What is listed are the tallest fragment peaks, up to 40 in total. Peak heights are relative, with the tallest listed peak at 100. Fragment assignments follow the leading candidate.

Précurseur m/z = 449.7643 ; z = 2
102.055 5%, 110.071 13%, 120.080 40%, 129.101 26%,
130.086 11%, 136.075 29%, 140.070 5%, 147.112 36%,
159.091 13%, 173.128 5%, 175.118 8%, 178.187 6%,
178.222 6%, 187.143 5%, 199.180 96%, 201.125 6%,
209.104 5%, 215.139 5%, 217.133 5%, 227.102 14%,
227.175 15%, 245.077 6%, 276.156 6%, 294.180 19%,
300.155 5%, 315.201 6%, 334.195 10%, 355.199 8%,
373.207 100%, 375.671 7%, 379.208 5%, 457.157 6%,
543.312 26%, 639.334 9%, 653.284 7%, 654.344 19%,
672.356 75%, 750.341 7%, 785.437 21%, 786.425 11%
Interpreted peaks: y1 147.11, y2 276.16, y3 373.21, y5 543.31, y6 672.36, y7 785.44, b2 227.18, y1-H2O 129.10, y1-NH3 130.09, y3-H2O 355.20, y6-H2O 654.34, a2 199.18, internal PE 227.10, internal IEG 300.16, imm(E) 102.06
Best hit: LIEGLPEK
Estimated confidence: 99%
Mods: none
Chemical formula: C41H71N9O13
Calculated monoisotopic mass: 897.5171 Da
Precursor mass error: -3.4 ppm
Share of listed intensity explained: 66%
Protein: Large ribosomal subunit protein mL37 (MRPL37, Q9BZE1)
Species: Homo sapiens
Residues whose order the peaks leave open: G4-L5

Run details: Species sampled: Homo sapiens. The sample: material: retinal pigment epithelium, organelle-enriched fraction; clinical group: early AMD (Minnesota Grading System stage 2). The sample was digested using trypsin. MS/MS acquired on Orbitrap Fusion Lumos.